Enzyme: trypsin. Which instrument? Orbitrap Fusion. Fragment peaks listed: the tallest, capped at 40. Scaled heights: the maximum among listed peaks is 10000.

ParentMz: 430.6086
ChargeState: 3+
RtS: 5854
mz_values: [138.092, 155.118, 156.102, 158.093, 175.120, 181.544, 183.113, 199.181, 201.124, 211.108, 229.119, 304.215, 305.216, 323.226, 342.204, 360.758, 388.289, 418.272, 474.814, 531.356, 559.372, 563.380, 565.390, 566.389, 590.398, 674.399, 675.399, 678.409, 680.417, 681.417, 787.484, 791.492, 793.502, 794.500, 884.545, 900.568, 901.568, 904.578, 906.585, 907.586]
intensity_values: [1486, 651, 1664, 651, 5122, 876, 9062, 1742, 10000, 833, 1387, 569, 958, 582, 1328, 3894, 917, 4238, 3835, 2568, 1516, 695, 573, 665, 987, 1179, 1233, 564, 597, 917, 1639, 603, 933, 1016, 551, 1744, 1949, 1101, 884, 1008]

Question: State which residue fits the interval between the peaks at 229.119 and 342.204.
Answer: Peak-to-peak difference 113.085; matches leucine or isoleucine (L/I), residue mass 113.084.

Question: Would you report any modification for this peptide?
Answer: Yes, the peptide is modified: a TMTpro tag on K7.

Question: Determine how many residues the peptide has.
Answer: Number of residues: 8.

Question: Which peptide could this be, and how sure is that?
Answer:
1. EVLLDIK[TMTpro]R (very strong, 99%)

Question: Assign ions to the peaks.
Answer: 175.12 (y1), 304.22 (y2^2), 360.76 (y3^2), 418.27 (y4^2), 474.81 (y5^2), 531.36 (y6^2), 229.12 (b2), 342.20 (b3), 158.09 (y1-17), 590.40 (y2-17), 211.11 (b2-18), 201.12 (a2), 305.22 (tag ion)

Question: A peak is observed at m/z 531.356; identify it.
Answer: The ion at m/z 531.356 is y6^2, corresponding to the last 6 residues (LLDIKR), charge 2+.

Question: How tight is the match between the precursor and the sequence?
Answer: The calculated m/z equals 430.6086; accordingly, the error equals 0.0 ppm.

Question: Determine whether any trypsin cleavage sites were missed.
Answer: The chain stayed uncut after K7, which makes 1.

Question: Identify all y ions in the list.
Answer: y1, y2, y3, y4, y5 and y6.